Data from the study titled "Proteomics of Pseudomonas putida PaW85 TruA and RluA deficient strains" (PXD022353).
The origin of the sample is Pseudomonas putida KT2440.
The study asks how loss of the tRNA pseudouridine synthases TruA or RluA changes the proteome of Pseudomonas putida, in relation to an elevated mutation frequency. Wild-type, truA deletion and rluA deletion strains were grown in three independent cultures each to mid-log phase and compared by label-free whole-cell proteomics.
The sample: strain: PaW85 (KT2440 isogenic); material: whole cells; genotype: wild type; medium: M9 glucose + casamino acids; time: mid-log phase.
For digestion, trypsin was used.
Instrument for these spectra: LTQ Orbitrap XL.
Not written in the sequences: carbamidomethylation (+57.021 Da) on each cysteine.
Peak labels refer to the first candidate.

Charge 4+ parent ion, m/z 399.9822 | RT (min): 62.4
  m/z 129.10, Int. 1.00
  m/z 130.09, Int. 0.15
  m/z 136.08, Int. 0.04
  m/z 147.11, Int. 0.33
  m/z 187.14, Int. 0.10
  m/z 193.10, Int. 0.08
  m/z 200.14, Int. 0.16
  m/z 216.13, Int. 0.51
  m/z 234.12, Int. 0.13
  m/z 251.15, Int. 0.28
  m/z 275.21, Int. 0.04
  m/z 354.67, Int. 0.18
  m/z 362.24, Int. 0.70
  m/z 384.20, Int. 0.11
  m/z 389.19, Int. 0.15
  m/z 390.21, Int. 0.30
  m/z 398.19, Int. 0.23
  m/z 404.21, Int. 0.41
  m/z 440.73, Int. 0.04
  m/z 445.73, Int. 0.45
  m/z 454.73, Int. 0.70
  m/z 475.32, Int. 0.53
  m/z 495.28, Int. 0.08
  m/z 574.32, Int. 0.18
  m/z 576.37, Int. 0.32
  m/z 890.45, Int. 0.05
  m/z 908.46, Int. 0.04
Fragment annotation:
y1 147.11
y2 275.21
y3 362.24
y4 475.32
y5 576.37
y13³⁺ 495.28
b2 251.15
b6²⁺ 354.67
b7²⁺ 404.21
b8 908.46
b8²⁺ 454.73
y1-H2O 129.10
y1-NH3 130.09
b8-H2O 890.45
b8-H2O²⁺ 445.73
int SK 216.13
Peptide: LHGRDEVTLTLSKK
Conf.: 0.99
PTMs: none
Elemental formula: C69H121N21O22
Monoisotopic mass: 1595.8995 Da
Matched intensity: 79%
Cleavages seen: 10 of 13
From protein: DNA-directed RNA polymerase subunit alpha (rpoA, Q88QL1)
Observed mass: 1595.900 Da
Order not fixed by the main ion series: G3-E6